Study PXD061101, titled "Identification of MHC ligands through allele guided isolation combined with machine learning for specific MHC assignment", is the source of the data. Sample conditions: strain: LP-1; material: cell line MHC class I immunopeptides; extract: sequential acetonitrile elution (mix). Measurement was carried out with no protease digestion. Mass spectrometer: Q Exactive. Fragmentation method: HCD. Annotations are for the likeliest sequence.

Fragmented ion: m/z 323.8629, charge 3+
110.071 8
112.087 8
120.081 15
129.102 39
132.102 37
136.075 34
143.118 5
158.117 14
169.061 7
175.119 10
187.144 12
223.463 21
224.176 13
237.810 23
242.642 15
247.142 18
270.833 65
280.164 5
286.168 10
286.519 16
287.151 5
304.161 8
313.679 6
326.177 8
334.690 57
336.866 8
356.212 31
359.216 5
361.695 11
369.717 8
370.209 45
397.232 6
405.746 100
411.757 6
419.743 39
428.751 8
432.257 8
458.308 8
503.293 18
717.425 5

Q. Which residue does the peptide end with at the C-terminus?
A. Leucine or isoleucine, symbol L/I.

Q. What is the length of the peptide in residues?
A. Its length is 8 residues.

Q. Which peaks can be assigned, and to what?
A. 132.102 -> y1 +L | 458.308 -> y4 +RAV | 411.757 -> y7^2 +RAH | 334.690 -> b5^2 | 370.209 -> b6^2 +A | 419.743 -> b7^2 +V | 286.168 -> b2-H2O | 287.151 -> b2-NH3 | 326.177 -> b5-NH3^2 | 361.695 -> b6-NH3^2 | 110.071 -> imm H | 112.087 -> imm R-NH3 | 120.081 -> imm F

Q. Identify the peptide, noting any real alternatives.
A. FRAHRAVL
Reliability: 99%

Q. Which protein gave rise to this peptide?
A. Transcription regulator protein BACH2 (BACH2, Q9BYV9), residues 48 to 55; number of other genes with the same peptide: 2.

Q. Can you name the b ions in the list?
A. b5, b6 and b7.

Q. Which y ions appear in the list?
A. y1, y4 and y7.

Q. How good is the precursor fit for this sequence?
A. Theoretical m/z = 323.8629, thus error = +0.1 ppm.